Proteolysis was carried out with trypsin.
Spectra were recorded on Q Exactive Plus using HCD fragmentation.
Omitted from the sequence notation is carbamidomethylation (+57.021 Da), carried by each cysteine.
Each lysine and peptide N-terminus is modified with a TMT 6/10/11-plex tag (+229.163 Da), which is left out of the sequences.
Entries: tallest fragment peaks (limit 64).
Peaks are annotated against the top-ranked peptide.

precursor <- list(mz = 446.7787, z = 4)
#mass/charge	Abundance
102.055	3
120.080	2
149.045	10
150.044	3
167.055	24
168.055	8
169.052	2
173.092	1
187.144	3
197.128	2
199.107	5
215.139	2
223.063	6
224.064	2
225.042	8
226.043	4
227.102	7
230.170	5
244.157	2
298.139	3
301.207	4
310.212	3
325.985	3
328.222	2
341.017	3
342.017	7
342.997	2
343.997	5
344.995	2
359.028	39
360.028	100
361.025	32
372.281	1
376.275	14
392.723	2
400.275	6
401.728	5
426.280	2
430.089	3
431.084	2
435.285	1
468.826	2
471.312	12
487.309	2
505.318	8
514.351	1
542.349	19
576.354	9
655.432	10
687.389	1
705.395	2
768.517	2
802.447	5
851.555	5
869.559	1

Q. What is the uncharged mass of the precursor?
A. Mass (neutral) 1783.086 Da, computed as (m/z − 1.00728) × 4.

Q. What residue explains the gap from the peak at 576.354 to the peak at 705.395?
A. The step is 129.041; glutamate (E) has residue mass 129.043 and matches it.

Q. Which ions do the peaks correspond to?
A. 542.35 b4; 376.28 y1; 471.31 b3; 655.43 b5; 576.35 y3; 505.32 y2; 400.28 b2; 230.17 whole tag; 401.73 y5(2+); 851.56 b7-18; 802.45 y5; 301.21 b1; 102.06 Imm-E; 298.14 int. PEA; 310.21 int. LLT-18; 768.52 b6; 705.40 y4; 244.16 y2-18(2+); 487.31 y2-18; 392.72 y5-18(2+); 328.22 int. LLT; 869.56 b7; 687.39 y4-18; 514.35 a4; 372.28 a2

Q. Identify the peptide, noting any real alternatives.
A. AVAALLTIPEAEK
Confidence in the match: 99%